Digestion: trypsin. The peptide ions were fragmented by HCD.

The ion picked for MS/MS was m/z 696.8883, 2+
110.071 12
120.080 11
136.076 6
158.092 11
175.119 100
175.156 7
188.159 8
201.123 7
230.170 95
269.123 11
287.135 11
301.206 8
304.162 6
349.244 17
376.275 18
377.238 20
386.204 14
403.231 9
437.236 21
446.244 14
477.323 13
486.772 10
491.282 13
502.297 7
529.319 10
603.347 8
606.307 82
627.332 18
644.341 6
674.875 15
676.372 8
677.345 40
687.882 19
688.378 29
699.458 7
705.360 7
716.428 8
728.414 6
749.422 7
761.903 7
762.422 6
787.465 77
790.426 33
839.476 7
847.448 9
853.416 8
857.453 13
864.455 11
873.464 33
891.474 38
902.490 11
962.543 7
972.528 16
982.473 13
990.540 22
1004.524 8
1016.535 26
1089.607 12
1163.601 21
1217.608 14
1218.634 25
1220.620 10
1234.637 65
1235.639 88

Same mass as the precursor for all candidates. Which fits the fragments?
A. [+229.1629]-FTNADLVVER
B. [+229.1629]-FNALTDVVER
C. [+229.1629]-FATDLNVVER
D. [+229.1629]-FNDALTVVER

Answer: D

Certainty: 0.99
Peak annotations:
  120.080 Imm-F
  158.092 y1-NH3
  175.119 y1
  201.123 int. TV
  230.170 whole tag
  287.135 y2-NH3
  304.162 y2
  349.244 a1
  377.238 b1
  386.204 y3-NH3
  403.231 y3
  491.282 b2
  502.297 y4
  603.347 y5
  606.307 b3
  677.345 b4
  687.882 parent-H2O^2+
  688.378 parent-NH3^2+
  716.428 y6
  787.465 y7
  790.426 b5
  873.464 b6-H2O
  891.474 b6
  902.490 y8
  962.543 a7
  972.528 b7-H2O
  990.540 b7
  1016.535 y9
  1089.607 b8